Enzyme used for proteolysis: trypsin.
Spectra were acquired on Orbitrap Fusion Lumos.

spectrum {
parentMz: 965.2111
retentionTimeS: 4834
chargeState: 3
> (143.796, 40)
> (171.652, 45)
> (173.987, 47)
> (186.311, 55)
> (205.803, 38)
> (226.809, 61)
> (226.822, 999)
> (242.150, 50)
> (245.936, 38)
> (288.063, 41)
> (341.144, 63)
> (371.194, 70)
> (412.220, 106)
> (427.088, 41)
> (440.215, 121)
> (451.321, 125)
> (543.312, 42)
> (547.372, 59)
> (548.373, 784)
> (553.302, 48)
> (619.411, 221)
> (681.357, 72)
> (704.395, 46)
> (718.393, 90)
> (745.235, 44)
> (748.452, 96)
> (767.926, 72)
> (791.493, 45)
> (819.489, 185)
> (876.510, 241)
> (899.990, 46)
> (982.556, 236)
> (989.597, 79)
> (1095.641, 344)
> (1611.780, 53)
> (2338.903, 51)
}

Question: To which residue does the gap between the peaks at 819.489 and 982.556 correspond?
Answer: The gap equals 163.067 and corresponds to tyrosine (Y), which has a residue mass of 163.063.

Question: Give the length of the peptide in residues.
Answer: Length: 22 residues.

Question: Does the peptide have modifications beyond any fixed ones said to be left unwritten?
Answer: Yes, list a TMTpro tag on K2 and a TMTpro tag on K22.

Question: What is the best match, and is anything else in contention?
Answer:
  TK[TMTpro]DGIYLPEGGVIQEIGAEAPK[TMTpro], secure

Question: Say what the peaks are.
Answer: 242.150 (int(IQ)); 341.144 (int(PEGG)); 371.194 (int(IQE)); 440.215 (int(PEGGV)); 451.321 (y1); 548.373 (y2); 553.302 (int(PEGGVI)); 619.411 (y3); 718.393 (b11++); 748.452 (y4); 767.926 (b12++); 791.493 (a5); 819.489 (b5); 876.510 (y6); 899.990 (y15++); 982.556 (b6); 989.597 (y7); 1095.641 (b7)

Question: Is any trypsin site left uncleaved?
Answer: Count: 1. Location: after K2.

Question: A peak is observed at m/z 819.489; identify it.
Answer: At m/z 819.489: b5, corresponding to the first 5 residues (TKDGI), charge 1+.

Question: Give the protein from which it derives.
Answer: Copper-containing nitrite reductase (Bd2608, Q6MK08), residues 333 to 354.